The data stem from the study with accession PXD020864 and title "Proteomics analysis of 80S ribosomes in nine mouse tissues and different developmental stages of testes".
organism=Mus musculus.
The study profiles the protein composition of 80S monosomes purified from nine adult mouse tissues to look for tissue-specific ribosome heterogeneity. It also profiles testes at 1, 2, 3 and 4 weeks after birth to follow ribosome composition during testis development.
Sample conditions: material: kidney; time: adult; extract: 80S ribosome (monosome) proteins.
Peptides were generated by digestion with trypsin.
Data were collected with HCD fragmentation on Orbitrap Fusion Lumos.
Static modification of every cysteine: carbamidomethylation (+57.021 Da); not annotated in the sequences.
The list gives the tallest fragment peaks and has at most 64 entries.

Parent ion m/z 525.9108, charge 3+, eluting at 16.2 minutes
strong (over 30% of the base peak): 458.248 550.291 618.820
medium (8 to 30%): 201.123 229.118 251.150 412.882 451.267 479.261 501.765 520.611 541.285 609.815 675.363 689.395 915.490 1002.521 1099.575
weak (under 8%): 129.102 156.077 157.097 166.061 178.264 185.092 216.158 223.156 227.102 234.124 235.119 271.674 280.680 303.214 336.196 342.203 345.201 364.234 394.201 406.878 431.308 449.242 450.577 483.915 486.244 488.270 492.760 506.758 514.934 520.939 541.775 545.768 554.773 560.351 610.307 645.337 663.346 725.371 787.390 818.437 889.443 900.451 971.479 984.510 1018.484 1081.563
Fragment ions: no ion series assigned
Match: unidentified